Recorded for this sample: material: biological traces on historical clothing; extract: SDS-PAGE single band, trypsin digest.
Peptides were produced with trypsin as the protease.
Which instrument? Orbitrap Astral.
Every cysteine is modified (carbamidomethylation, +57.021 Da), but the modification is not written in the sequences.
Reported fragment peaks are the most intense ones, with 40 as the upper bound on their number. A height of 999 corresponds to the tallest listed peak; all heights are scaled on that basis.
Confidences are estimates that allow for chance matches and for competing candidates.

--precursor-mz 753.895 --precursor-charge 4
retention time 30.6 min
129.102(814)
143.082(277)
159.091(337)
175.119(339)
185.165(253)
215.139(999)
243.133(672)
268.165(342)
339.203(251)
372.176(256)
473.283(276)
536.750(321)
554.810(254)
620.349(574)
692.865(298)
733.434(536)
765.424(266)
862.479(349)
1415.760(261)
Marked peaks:
143.082,int. AA
159.091,Imm-W
175.119,y1
215.139,a2
243.133,b2
268.165,int. PAV
339.203,int. PAVA
473.283,y4
620.349,y5
733.434,y6
862.479,y7
1415.760,y13
Peptide call: ELAAEAAKPTWDWKPAVANTELFNAIR
Reliability: 90%
Formula: C138H210N36O40
Theoretical neutral mass: 3011.5505 Da
Matched intensity: 68%
Backbone bonds with an ion: 7 of 26